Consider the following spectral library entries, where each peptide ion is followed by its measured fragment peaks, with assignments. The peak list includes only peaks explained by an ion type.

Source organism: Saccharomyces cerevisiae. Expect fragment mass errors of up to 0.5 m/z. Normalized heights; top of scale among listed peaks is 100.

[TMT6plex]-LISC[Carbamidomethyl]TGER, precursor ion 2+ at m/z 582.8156
• 175.27/15 y1+
• 287.17/3 y2-NH3+
• 315.17/26 a1+
• 343.23/55 b1+
• 361.23/5 y3+
• 428.27/8 a2+
• 444.10/4 y4-H2O+
• 445.16/6 y4-NH3+
• 456.25/45 b2+
• 462.25/10 y4+
• 543.33/18 b3+
• 573.83/88 p-H2O++
• 622.29/8 y5+
• 685.25/5 b4-H2O+
• 703.37/19 b4+
• 709.28/52 y6+
• 710.37/5 y6+ M+1
• 776.37/5 a5+
• 804.60/32 b5+
• 822.41/100 y7+
• 843.42/3 b6-H2O+
• 861.36/21 b6+
• 862.46/3 b6+ M+1
• 990.56/83 b7+
Probability correct: 99%

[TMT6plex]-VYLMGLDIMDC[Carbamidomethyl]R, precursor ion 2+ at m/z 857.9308
• 301.21/8 a1+
• 318.05/4 y2-NH3+
• 329.16/17 b1+
• 335.06/65 y2+
• 464.37/3 a2+
• 492.34/20 b2+
• 577.26/5 a3+
• 581.32/4 y4+
• 605.33/33 b3+
• 694.29/69 y5+
• 736.45/24 b4+
• 793.51/15 b5+
• 809.39/15 y6+
• 849.02/11 p-H2O++
• 906.47/15 b6+
• 922.42/5 y7+
• 923.60/3 y7+ M+1
• 979.42/24 y8+
• 1021.64/84 b7+
• 1110.34/21 y9+
• 1134.67/16 b8+
• 1223.69/14 y10+
• 1265.61/9 b9+
• 1380.65/100 b10+
• 1381.60/13 b10+ M+1
• 1386.56/38 y11+
• 1387.72/7 y11+ M+1
• 1540.64/3 b11+
Probability correct: 99%